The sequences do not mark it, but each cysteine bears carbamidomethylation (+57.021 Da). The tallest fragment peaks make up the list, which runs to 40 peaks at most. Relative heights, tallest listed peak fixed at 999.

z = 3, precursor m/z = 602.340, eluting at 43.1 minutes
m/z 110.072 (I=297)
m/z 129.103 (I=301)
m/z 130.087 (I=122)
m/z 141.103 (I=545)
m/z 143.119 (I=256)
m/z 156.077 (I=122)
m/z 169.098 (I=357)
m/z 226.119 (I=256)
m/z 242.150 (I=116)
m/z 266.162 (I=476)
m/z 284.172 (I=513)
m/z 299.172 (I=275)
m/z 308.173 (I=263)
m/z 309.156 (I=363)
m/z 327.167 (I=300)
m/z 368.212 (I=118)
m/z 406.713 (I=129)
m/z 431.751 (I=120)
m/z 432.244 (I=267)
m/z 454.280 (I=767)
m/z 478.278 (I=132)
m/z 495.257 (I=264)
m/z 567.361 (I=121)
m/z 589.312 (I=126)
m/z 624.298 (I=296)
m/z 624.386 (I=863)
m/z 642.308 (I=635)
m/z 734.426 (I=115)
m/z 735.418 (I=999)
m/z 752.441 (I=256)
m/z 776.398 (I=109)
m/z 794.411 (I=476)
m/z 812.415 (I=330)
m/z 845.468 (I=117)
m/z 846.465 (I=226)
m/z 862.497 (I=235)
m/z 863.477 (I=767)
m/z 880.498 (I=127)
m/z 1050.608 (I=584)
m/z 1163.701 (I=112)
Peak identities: 284.172 y2 +HK, 454.280 y4 +GL, 567.361 y5 +I, 624.386 y6 +G, 752.441 y7 +Q, 880.498 y8 +Q, 1050.608 y10 +GL, 1163.701 y11 +L, 169.098 b2 +PA, 226.119 b3 +G, 327.167 b4 +T, 642.308 b7 +SVE, 812.415 b9 +LG, 129.103 y1-H2O, 130.087 y1-NH3, 266.162 y2-H2O, 735.418 y7-NH3, 368.212 y7-NH3(2+), 863.477 y8-NH3, 432.244 y8-NH3(2+), 845.468 y17-H2O(2+), 309.156 b4-H2O, 495.257 b6-H2O, 624.298 b7-H2O, 794.411 b9-H2O, 141.103 a2, 299.172 a4, 242.150 internal LQ, 308.173 internal GLH, 110.072 imm(H)
Sequences that fit:
* PAGTSVELGLQQGIGLHK [0.90]
Mods: none
Monoisotopic mass: 1803.9843 Da
Matched intensity: 88%
Protein match: Ataxin-1 (ATXN1, P54253)
Protein's organism: Homo sapiens
Precursor neutral mass: 1803.998 Da

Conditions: The sample was sourced from Homo sapiens. Dissociation method: HCD.